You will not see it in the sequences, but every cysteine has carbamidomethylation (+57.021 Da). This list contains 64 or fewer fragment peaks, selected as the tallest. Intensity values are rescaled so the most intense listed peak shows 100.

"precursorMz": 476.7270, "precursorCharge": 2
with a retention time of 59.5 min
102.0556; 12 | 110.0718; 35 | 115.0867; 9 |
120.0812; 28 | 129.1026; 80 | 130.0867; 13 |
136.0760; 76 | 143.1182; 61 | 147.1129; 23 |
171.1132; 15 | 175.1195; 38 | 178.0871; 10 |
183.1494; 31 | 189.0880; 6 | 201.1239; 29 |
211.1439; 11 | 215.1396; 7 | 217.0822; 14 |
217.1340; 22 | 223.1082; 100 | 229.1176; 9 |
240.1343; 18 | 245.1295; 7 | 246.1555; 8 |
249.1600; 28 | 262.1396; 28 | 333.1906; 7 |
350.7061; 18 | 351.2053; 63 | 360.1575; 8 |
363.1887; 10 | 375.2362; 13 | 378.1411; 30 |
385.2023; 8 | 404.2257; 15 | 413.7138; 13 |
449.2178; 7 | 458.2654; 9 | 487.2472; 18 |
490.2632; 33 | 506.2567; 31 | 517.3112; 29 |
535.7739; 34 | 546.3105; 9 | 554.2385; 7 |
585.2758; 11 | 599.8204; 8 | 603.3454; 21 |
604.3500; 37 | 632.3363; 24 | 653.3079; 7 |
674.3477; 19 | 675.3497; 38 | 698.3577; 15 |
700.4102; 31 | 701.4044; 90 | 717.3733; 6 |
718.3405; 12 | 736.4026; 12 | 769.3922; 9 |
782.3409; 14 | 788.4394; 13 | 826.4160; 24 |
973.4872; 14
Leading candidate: GLEM[Oxidation]PFDK
Certainty: highly likely
Other possibilities: none
Modified residues: oxidation on M4; Mass error: +2.4 ppm; Explained intensity: 21%; Neutral mass: 951.439 Da
Interpreted peaks:
102.0556	imm. E
120.0812	imm. F
129.1026	y1-H2O
130.0867	y1-NH3
143.1182	a2
147.1129	y1
171.1132	b2
262.1396	y2
506.2567	y4
718.3405	y6-CH4SO
782.3409	y6

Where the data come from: The peptides result from digestion with trypsin. Dissociation method: HCD.